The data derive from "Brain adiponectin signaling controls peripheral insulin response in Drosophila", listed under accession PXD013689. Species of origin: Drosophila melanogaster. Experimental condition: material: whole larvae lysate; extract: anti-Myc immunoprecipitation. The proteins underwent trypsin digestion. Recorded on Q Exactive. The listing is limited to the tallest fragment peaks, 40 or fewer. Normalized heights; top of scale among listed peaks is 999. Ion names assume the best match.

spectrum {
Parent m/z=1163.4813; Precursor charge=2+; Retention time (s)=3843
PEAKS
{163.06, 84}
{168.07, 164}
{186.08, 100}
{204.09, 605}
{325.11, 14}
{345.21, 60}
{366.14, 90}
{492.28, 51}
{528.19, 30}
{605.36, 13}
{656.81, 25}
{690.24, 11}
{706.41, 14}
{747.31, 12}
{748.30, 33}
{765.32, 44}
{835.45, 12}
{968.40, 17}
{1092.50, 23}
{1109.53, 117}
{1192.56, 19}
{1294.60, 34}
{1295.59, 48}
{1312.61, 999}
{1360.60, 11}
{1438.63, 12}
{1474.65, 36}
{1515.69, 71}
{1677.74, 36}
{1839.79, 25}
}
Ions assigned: y3+ +PTK at 345.21 | y4+ +F at 492.28 | y5+ +L at 605.36 | y6+ +T at 706.41 | y7+ +E at 835.45 | b6+ at 765.32 | b6-H2O+ at 747.31 | b6-NH3+ at 748.30 | ox HexNAc-2H2O at 168.07 | ox HexNAc-H2O at 186.08 | ox HexNAc at 204.09 | ox HexHexNAc at 366.14 | ox Hex2HexNAc at 528.19 | Y1++ at 656.81 | Y0+ at 1109.53 | Y1+ at 1312.61 | Y2+ at 1515.69 | Y3+ at 1677.74 | Y4+ at 1839.79
Proposed sequence: C(cam)N(HexNAc2Hex5)ETLFPTK (0.90)
Modifications: carbamidomethylation on C1 and an N-glycan of composition HexNAc2Hex5 on N2; Calculated monoisotopic mass: 2324.9452 Da; Protein: Protein smoothened (smo, P91682); Residues: 194-202; Precursor neutral mass: 2324.948 Da